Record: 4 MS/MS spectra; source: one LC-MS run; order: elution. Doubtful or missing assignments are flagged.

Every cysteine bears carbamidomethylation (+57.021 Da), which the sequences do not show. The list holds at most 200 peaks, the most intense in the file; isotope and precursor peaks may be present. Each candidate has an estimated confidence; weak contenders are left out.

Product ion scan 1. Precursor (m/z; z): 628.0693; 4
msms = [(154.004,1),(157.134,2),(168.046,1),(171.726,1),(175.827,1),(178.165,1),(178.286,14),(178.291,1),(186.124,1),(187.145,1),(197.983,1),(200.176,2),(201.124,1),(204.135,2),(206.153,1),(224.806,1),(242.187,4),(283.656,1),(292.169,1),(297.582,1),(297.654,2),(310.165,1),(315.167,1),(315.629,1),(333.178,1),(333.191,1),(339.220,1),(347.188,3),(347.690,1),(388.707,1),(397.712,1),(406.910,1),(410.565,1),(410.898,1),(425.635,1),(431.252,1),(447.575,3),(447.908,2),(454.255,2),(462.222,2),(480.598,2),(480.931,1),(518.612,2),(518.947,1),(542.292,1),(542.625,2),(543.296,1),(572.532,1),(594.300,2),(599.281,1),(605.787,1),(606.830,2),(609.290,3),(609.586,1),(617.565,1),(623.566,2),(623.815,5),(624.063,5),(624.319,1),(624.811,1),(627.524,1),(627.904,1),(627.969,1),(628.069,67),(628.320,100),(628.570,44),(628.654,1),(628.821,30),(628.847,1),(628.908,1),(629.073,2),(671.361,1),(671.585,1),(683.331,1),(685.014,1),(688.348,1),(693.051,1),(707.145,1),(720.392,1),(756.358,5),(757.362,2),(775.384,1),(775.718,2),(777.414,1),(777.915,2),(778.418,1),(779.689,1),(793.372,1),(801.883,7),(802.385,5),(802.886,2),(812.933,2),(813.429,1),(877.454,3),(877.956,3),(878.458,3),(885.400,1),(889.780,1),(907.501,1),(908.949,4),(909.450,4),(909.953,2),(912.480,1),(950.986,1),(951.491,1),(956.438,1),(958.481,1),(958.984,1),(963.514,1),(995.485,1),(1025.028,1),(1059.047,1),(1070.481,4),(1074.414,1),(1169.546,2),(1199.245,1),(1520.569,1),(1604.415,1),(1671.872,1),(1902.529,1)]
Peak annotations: 204.135 = y2, 333.178 = y3, 462.222 = y4, 609.290 = y5, 756.358 = y6, 885.400 = y7, 956.438 = y8, 1070.481 = y9, 1169.546 = y10, 801.883 = y14(2+), 908.949 = y16(2+), 958.481 = y17(2+), 685.014 = y18(3+), 775.384 = y20(3+), 186.124 = b2, 594.300 = b5, 297.654 = b5(2+), 347.188 = b6(2+), 397.712 = b7(2+), 907.501 = b8, 454.255 = b8(2+), 606.830 = b11(2+), 447.575 = b12(3+), 720.392 = b13(2+), 480.598 = b13(3+), 777.414 = b14(2+), 518.612 = b14(3+), 812.933 = b15(2+), 542.292 = b15(3+), 877.454 = b16(2+), 950.986 = b17(2+), 315.167 = y3-H2O, 793.372 = y14-NH3(2+), 388.707 = b7-H2O(2+), 623.566 = precursor-H2O(4+), 623.815 = precursor-NH3(4+), 628.069 = precursor(4+), 201.124 = internal VT, 347.690 = b6(2+) isotope, 447.908 = b12(3+) isotope, 480.931 = b13(3+) isotope, 518.947 = b14(3+) isotope, 542.625 = b15(3+) isotope, 624.063 = precursor-NH3(4+) isotope, 624.319 = precursor-NH3(4+) 2nd isotope, 628.320 = precursor(4+) isotope, 628.570 = precursor(4+) 2nd isotope, 628.821 = precursor(4+) 3rd isotope, 757.362 = y6 isotope, 775.718 = y20(3+) isotope, 777.915 = b14(2+) isotope, 778.418 = b14(2+) 2nd isotope, 802.385 = y14(2+) isotope, 802.886 = y14(2+) 2nd isotope, 813.429 = b15(2+) isotope, 877.956 = b16(2+) isotope, 878.458 = b16(2+) 2nd isotope, 909.450 = y16(2+) isotope, 909.953 = y16(2+) 2nd isotope, 951.491 = b17(2+) isotope, 958.984 = y17(2+) isotope
Best match: GKE(me)QHVTIPAHQVNAEFFEEGK (confidence 80%) or GK(me)EQHVTIPAHQVNAEFFEEGK (confidence 5%) or anything else (confidence 15%)
Positional isomers that this scan does not fully resolve.
Protein: Glutamine synthetase (glnA, P0A9C7) | Position in protein: 27-48

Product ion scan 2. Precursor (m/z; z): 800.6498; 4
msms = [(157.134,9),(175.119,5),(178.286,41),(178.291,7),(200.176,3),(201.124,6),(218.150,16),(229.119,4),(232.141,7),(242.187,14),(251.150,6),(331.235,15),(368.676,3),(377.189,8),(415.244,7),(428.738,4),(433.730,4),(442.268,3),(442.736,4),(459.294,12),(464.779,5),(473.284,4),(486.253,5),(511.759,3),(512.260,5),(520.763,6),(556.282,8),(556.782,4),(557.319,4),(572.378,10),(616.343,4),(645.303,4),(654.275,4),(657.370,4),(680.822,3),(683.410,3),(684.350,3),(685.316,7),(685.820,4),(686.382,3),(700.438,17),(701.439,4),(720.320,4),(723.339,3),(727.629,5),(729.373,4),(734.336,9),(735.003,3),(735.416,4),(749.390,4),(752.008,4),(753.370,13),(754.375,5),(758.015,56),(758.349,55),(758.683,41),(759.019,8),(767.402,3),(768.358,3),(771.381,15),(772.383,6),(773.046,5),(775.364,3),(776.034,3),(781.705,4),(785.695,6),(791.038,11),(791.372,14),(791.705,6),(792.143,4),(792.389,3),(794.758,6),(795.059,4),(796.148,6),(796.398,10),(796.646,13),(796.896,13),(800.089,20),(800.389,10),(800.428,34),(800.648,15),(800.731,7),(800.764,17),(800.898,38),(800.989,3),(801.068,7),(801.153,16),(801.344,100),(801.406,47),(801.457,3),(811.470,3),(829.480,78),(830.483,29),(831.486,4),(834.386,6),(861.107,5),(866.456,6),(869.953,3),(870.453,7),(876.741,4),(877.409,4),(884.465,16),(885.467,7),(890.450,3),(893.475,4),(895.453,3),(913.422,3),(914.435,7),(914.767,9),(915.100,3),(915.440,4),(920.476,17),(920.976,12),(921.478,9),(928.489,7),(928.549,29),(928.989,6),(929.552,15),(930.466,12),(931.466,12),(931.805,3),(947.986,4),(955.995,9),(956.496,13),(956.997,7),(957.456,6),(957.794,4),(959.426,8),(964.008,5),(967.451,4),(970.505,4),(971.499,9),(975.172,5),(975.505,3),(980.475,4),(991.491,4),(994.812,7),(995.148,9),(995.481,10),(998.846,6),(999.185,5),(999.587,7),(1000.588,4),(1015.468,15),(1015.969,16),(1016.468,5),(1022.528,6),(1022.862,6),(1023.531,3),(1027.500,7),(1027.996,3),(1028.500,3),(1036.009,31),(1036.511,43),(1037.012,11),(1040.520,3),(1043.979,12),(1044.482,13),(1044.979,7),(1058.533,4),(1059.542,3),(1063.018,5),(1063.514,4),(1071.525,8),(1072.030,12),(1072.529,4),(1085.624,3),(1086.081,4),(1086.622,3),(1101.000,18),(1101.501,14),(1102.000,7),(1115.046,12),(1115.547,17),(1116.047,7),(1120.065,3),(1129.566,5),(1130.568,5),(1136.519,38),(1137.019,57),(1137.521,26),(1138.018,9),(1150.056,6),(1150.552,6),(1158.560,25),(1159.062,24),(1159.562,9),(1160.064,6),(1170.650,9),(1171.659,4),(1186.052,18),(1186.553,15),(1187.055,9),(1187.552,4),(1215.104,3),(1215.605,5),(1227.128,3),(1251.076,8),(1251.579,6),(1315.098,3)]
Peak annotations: no ion series assigned
Best match: no peptide assigned

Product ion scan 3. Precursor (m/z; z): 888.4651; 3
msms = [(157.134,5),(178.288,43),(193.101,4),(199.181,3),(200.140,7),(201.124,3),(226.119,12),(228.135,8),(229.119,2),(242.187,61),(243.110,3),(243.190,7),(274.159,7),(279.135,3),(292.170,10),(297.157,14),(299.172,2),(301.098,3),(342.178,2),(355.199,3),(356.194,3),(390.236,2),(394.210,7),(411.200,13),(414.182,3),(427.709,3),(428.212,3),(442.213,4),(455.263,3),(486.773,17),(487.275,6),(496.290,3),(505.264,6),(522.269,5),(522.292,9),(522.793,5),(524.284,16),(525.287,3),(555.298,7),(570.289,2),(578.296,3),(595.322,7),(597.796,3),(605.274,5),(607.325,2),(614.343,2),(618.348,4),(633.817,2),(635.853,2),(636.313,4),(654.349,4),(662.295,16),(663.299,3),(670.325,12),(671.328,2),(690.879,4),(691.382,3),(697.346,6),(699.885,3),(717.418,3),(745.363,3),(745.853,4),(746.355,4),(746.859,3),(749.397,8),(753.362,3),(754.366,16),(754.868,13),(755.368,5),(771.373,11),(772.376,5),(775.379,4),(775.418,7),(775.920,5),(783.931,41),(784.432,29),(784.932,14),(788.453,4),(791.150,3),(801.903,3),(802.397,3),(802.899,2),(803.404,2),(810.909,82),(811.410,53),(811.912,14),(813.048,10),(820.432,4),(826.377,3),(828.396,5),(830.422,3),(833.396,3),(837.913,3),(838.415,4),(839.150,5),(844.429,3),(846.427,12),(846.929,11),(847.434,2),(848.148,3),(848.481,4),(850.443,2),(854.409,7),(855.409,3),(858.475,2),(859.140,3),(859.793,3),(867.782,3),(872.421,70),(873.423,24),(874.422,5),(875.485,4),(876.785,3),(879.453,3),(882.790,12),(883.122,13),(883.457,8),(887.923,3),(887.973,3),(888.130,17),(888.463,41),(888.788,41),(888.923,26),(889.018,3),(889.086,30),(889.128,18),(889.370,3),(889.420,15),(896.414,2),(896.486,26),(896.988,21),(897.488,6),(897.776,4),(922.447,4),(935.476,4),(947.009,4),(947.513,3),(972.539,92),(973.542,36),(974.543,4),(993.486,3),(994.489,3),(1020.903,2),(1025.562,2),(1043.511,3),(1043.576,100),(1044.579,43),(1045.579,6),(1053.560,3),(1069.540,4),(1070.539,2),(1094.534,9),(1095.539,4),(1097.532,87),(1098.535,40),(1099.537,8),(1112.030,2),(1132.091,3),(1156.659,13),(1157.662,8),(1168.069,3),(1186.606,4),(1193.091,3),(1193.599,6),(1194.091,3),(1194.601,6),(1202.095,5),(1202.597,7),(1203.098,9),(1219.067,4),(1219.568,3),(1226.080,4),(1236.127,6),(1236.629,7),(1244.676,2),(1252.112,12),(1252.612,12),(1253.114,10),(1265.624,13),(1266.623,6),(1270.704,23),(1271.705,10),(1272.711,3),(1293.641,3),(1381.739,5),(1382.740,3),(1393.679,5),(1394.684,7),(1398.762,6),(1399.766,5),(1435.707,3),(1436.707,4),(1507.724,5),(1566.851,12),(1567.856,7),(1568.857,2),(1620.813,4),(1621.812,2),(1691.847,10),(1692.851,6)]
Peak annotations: 390.236 = y4, 505.264 = y5, 618.348 = y6, 717.418 = y7, 788.453 = y8, 875.485 = y9, 972.539 = y10, 486.773 = y10(2+), 1043.576 = y11, 522.292 = y11(2+), 1156.659 = y12, 1270.704 = y13, 635.853 = y13(2+), 1398.762 = y14, 699.885 = y14(2+), 1566.851 = y16, 783.931 = y16(2+), 896.486 = y18(2+), 947.009 = y19(2+), 670.325 = b6, 771.373 = b7, 872.421 = b8, 1097.532 = b10, 1265.624 = b12, 1393.679 = b13, 1507.724 = b14, 1620.813 = b15, 1691.847 = b16, 200.140 = y2-H2O, 201.124 = y2-NH3, 1025.562 = y11-H2O, 1381.739 = y14-NH3, 690.879 = y14-H2O(2+), 775.418 = y16-NH3(2+), 442.213 = b4-H2O, 555.298 = b5-H2O, 753.362 = b7-H2O, 854.409 = b8-H2O, 844.429 = a8, 1069.540 = a10, 882.790 = precursor-NH3(3+), 888.463 = precursor(3+), 226.119 = internal PQ, 228.135 = internal NI, 229.119 = internal ID, 243.110 = internal QN, 297.157 = internal QPA, 299.172 = internal NIA, 355.199 = internal PSAV, 356.194 = internal QNI, 394.210 = internal PQPA, 411.200 = internal PAQN, 428.212 = internal TTPQ, 522.269 = internal PQPAQ, 524.284 = internal PAQNI, 595.322 = internal PAQNIA, 636.313 = internal PQPAQN, 487.275 = y10(2+) isotope, 522.793 = y11(2+) isotope, 525.287 = internal PAQNI isotope, 671.328 = b6 isotope, 691.382 = y14-H2O(2+) isotope, 772.376 = b7 isotope, 775.920 = y16-NH3(2+) isotope, 784.432 = y16(2+) isotope, 784.932 = y16(2+) 2nd isotope, 855.409 = b8-H2O isotope, 873.423 = b8 isotope, 874.422 = b8 2nd isotope, 883.122 = precursor-NH3(3+) isotope, 883.457 = precursor-NH3(3+) 2nd isotope, 896.988 = y18(2+) isotope, 897.488 = y18(2+) 2nd isotope, 947.513 = y19(2+) isotope, 973.542 = y10 isotope, 974.543 = y10 2nd isotope, 1044.579 = y11 isotope, 1045.579 = y11 2nd isotope, 1070.539 = a10 isotope, 1098.535 = b10 isotope, 1099.537 = b10 2nd isotope, 1157.662 = y12 isotope, 1266.623 = b12 isotope, 1271.705 = y13 isotope, 1272.711 = y13 2nd isotope, 1382.740 = y14-NH3 isotope, 1394.684 = b13 isotope, 1399.766 = y14 isotope, 1567.856 = y16 isotope, 1568.857 = y16 2nd isotope, 1621.812 = b15 isotope, 1692.851 = b16 isotope
Best match: M(ox)AQILD(-h2o)TTPQPAQNIAPSAVIDATAK (confidence 45%) or M(ox)AQILDT(-h2o)TPQPAQNIAPSAVIDATAK (confidence 10%) or anything else (confidence 45%)
Positional isomers that this scan does not fully resolve.

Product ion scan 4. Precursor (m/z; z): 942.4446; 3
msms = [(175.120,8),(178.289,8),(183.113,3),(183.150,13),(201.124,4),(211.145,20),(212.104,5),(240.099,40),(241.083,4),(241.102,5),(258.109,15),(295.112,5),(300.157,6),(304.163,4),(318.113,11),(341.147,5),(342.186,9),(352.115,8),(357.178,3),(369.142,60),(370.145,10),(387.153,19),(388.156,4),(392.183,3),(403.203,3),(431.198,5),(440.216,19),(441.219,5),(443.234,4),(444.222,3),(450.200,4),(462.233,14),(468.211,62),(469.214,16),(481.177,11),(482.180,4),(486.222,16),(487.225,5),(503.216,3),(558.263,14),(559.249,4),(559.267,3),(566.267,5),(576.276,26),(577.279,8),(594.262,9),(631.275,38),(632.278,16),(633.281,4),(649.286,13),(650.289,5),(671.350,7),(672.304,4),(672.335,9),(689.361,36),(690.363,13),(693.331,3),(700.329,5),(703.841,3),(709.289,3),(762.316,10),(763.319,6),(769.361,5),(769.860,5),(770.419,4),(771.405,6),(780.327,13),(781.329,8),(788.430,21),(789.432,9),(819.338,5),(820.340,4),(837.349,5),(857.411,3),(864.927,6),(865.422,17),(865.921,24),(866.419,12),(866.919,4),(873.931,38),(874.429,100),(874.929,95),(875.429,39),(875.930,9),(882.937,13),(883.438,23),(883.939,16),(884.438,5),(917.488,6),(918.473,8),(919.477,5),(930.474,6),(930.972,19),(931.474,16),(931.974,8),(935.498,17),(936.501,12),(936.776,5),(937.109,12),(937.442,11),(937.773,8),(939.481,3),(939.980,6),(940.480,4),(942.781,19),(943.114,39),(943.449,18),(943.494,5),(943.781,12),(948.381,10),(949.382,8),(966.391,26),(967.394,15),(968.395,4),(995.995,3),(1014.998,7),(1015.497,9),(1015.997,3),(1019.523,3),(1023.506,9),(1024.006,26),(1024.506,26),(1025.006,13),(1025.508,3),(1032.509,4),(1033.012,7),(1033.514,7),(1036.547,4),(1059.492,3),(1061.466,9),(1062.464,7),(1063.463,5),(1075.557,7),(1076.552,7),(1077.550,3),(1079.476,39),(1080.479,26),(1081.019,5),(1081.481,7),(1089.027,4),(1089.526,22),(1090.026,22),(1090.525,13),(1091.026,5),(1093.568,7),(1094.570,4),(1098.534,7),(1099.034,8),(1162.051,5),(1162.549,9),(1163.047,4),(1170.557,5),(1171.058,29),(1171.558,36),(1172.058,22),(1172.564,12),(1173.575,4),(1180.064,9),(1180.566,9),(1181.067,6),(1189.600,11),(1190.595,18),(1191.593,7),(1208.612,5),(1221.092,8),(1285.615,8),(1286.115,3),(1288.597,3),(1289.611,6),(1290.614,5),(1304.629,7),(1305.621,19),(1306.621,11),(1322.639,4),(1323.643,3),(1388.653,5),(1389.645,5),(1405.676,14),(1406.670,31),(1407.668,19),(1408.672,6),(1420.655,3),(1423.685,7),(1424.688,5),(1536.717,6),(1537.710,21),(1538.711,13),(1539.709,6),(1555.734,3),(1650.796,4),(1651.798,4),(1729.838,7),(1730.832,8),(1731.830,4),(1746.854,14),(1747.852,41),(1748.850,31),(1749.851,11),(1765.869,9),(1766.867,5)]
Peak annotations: no ion series assigned
Best match: no reliable match

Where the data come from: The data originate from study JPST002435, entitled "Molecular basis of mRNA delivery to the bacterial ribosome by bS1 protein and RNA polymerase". Sample origin: Escherichia coli. Whole-cell cross-linking of E. coli, RpoB pull-down, digestion, peptide size-exclusion chromatography fractionation; LC-MS/MS on Orbitrap Fusion Lumos. Sample conditions: fraction: peptide SEC fraction 7. Digestion of the proteins employed trypsin. Acquisition details: instrument Orbitrap Fusion Lumos, fragmentation HCD.